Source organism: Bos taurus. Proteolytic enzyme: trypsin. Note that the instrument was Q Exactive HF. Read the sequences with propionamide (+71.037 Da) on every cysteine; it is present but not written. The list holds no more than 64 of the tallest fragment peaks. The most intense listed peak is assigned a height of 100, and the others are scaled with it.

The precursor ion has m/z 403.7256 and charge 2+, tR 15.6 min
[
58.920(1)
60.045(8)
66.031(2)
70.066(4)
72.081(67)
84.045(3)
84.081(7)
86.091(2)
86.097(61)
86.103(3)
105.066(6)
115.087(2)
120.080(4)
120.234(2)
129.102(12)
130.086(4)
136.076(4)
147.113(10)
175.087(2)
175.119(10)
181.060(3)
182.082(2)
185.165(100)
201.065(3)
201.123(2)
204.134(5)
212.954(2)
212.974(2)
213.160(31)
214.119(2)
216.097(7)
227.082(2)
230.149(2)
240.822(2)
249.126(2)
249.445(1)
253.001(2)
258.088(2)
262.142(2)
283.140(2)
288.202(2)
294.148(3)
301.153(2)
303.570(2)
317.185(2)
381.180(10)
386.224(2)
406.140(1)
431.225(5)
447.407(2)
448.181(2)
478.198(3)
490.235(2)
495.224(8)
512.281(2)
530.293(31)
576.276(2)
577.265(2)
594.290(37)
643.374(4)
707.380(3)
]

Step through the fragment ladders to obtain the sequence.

The precursor has m/z 403.7256 and charge 2+, which gives a neutral mass of 805.437 Da.

y ions: C-terminus first, starting mass water plus a proton (19.018):
y1 147.113: +128.095 = K
y2 294.148: +147.035 = M(+15.99)
y3 381.180: +87.032 = S
y4 495.224: +114.044 = N
y5 594.290: +99.066 = V
y6 707.380: +113.090 = L/I
From the last y ion up to MH+: 99.06 = V

The spectrum matches VIVNSM[Oxidation]K, whose calculated mass is 805.437 Da. The ladders do not distinguish L from I.

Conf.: 0.99
Peaks accounted for:
185.165 a2
72.081 immonium V
86.097 immonium L/I
594.290 y5
530.293 y5-CH4SO
213.160 b2
129.102 y1-H2O
147.113 y1
381.180 y3
495.224 y4
60.045 immonium S
84.081 immonium K-NH3
431.225 y4-CH4SO
130.086 y1-NH3
643.374 y6-CH4SO
294.148 y2
707.380 y6
478.198 y4-NH3
317.185 y3-CH4SO
577.265 y5-NH3
230.149 y2-CH4SO
301.153 VNS internal
576.276 y5-H2O
283.140 VNS-H2O internal
214.119 VN internal